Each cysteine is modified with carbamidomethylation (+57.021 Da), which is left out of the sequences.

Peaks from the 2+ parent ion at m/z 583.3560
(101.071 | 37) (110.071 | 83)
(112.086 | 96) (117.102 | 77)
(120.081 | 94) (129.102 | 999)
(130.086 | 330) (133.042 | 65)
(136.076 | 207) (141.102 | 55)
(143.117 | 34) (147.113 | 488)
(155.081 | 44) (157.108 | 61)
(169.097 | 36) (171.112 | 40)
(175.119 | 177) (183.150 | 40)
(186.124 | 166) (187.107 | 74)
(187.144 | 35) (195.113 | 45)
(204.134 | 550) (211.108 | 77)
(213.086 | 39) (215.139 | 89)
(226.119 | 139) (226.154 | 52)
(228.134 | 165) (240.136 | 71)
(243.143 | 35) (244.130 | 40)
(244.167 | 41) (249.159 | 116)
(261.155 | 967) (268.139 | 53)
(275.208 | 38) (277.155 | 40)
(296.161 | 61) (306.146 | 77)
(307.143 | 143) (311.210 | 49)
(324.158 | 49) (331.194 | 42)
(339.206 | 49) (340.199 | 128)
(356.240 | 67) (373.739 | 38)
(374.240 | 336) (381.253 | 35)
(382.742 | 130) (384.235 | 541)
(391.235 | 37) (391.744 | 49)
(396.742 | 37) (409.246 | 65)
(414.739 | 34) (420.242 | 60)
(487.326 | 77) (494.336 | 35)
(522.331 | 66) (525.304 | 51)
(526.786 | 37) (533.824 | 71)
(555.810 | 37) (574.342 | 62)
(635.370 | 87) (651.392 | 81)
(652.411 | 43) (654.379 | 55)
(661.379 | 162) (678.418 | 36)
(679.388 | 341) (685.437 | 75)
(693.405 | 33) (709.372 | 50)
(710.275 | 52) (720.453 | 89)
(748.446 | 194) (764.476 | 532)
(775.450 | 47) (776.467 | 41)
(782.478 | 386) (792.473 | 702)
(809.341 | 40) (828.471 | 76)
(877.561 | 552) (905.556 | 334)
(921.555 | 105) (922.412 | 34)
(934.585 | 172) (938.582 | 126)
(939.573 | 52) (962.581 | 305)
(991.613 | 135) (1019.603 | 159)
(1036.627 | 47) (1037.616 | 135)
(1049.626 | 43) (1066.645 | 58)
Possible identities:
- VQRPPTLLGGK (99%)
Theoretical neutral mass: 1164.6979 Da; Share of listed intensity explained: 76%; Neutral mass: 1164.697 Da; Order not fixed by the main ion series: P5-T6
Assigned peaks:
mz,ion
147.113,y1
204.134,y2
261.155,y3
374.240,y4
487.326,y5
244.167,y5 2+
685.437,y7
782.478,y8
391.744,y8 2+
938.582,y9
1066.645,y10
533.824,y10 2+
228.134,b2
384.235,b3
679.388,b6
340.199,b6 2+
792.473,b7
396.742,b7 2+
905.556,b8
962.581,b9
1019.603,b10
129.102,y1-H2O
130.086,y1-NH3
186.124,y2-H2O
187.107,y2-NH3
244.130,y3-NH3
764.476,y8-H2O
382.742,y8-H2O 2+
921.555,y9-NH3
1049.626,y10-NH3
525.304,y10-NH3 2+
211.108,b2-NH3
661.379,b6-H2O
331.194,b6-H2O 2+
775.450,b7-NH3
356.240,a3
651.392,a6
877.561,a8
934.585,a9
991.613,a10
574.342,parent-H2O 2+
143.117,int LG-CO
171.112,int LG
187.144,int TL-CO
195.113,int PP
215.139,int TL
296.161,int PPT
409.246,int PPTL
522.331,int PPTLL
101.071,imm. Q
112.086,imm. R-NH3

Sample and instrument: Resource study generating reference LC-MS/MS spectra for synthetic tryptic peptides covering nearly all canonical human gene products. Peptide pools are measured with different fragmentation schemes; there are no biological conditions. The sample: run type: standard. Fragmentation by HCD. Source: synthetic peptides.